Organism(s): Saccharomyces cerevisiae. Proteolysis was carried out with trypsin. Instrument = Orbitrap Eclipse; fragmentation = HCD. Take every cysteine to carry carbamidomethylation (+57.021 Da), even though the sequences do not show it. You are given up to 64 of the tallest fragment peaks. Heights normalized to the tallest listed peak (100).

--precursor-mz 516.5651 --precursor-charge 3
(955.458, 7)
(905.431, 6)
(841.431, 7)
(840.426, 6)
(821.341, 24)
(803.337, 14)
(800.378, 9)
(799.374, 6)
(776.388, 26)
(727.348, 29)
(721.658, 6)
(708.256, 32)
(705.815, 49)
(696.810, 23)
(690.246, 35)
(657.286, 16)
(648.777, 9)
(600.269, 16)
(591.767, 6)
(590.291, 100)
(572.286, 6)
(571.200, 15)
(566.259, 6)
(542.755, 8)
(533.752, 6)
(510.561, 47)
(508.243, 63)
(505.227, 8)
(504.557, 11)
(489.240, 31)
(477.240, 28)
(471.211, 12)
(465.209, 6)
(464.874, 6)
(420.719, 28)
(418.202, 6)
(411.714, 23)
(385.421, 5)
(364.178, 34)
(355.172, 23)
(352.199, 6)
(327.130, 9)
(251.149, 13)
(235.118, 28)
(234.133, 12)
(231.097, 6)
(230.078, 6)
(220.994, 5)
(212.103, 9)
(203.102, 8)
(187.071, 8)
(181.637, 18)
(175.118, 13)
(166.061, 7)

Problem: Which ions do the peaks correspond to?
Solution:
175.12  y1+
212.10  int. PN
230.08  int. ND
235.12  b2+
251.15  int. IH
327.13  int. PND
352.20  int. IHT
355.17  y6-H2O++
364.18  y6++
411.71  y7-H2O++
418.20  y3+
420.72  y7++
489.24  y4+
510.56  precursor-H2O+++
533.75  y9-H2O++
542.76  y9++
571.20  int. PNDED
590.29  y5+
600.27  y10++
648.78  y11-NH3++
657.29  y11++
690.25  b6-H2O+
696.81  y12-H2O++
705.82  y12++
708.26  b6+
727.35  y6+
803.34  b7-H2O+
821.34  b7+
840.43  y7+
841.43  y7+ isotope
955.46  y8+

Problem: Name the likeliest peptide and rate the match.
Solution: HPNDEDIHTANER
P(correct): 0.99

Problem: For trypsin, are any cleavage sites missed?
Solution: None were missed.

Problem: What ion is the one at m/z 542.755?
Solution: You are looking at y9++ at m/z 542.755, which corresponds to the last 9 residues (EDIHTANER), charge 2+.

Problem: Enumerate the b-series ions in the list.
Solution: b2, b6 and b7.

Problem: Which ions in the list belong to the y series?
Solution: y1, y3, y4, y5, y6, y7, y8, y9, y10, y11 and y12.